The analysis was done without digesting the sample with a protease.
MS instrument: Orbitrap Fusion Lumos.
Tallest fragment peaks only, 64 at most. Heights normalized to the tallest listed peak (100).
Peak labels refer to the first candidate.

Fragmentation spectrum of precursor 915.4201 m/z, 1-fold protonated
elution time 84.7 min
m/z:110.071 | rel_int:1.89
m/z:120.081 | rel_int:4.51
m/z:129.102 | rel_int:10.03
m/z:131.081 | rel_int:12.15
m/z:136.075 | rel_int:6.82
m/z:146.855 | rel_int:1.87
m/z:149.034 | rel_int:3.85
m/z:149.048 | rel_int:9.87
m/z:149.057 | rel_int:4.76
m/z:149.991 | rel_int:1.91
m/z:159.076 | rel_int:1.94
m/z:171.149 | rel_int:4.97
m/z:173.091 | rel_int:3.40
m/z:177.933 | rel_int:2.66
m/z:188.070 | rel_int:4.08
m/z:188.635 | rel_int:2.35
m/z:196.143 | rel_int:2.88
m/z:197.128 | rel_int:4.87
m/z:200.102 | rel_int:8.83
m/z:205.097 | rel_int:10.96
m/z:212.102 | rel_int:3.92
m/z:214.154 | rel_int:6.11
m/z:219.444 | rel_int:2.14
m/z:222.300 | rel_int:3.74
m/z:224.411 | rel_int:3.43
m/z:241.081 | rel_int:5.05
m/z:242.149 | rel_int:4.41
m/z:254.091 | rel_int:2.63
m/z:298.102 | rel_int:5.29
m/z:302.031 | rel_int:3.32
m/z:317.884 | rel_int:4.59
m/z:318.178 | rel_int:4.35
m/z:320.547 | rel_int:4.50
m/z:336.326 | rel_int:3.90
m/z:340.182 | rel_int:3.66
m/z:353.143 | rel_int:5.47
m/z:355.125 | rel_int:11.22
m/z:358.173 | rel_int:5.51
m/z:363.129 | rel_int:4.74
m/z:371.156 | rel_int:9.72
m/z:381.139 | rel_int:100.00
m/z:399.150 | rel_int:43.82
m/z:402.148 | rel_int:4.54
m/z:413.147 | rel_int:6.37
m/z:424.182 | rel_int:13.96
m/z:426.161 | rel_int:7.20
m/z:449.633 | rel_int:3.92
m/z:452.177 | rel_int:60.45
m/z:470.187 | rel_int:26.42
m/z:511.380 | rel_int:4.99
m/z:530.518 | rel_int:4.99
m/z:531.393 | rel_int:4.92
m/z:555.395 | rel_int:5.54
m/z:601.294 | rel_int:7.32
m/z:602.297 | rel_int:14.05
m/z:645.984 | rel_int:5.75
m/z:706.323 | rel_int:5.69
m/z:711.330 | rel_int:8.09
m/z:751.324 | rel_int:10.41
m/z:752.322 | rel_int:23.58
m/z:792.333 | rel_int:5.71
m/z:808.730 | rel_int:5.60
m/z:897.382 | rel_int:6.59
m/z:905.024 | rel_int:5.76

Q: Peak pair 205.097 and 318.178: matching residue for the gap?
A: Spacing 113.081 -> leucine or isoleucine (L/I), residue mass 113.084.

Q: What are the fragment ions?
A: 205.10 is y1 +W | 318.18 is y2 +I | 241.08 is b2 +[Gln->pyro-Glu]-QE | 298.10 is b3 +G | 399.15 is b4 +T | 470.19 is b5 +A | 711.33 is b7 +QI | 601.29 is y5-NH3 | 381.14 is b4-H2O | 452.18 is b5-H2O | 371.16 is a4 | 131.08 is GT-CO internal | 159.08 is GT internal | 173.09 is TA internal | 200.10 is AQ internal | 214.15 is QI-CO internal | 242.15 is QI internal | 358.17 is GTAQ internal

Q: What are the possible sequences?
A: {"[Gln->pyro-Glu]-QEGTAQIW": "firm"}